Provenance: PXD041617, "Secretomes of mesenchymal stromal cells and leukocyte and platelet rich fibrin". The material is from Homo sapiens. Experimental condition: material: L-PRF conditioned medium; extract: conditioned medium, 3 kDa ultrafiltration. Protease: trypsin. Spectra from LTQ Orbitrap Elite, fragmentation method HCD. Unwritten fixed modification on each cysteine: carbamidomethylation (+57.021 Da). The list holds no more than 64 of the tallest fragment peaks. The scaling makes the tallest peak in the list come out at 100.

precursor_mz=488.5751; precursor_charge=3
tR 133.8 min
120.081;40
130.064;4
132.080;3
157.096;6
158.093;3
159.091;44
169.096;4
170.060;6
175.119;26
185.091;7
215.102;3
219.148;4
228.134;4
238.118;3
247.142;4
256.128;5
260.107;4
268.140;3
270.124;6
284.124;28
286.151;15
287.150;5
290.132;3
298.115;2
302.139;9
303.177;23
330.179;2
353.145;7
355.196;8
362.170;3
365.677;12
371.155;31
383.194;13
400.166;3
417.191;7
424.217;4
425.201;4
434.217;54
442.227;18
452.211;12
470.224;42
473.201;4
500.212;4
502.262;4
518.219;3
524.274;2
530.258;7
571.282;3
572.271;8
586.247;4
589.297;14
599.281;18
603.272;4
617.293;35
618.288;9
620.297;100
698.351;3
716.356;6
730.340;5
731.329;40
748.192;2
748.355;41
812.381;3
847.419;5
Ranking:
1. SPADVFVQWMQR (secure, 99%)
Molecular formula: C66H98N18O18S
Theoretical neutral mass: 1462.7027 Da
Mass error: +0.5 ppm
Share of listed intensity explained: 86%
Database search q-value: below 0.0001
Measured neutral mass: 1462.703 Da
Identified fragments: Imm-F 120.081 | a2 157.096 | y1-NH3 158.093 | Imm-W 159.091 | int PA 169.096 | y1 175.119 | b2 185.091 | int DV 215.102 | int VF-CO 219.148 | a3 228.134 | b3-H2O 238.118 | int VF 247.142 | b3 256.128 | int MQ 260.107 | int PAD 284.124 | y2-NH3 286.151 | y4-NH3 2+ 302.139 | y2 303.177 | b4-H2O 353.145 | int DVF 362.170 | b4 371.155 | int PADV 383.194 | y3-NH3 417.191 | y6 2+ 424.217 | y3 434.217 | a5 442.227 | b5-H2O 452.211 | b5 470.224 | int PADVF 530.258 | a6 589.297 | b6-H2O 599.281 | y4-NH3 603.272 | b6 617.293 | y4 620.297 | b7-H2O 698.351 | b7 716.356 | y5-NH3 731.329 | y5 748.355 | y6 847.419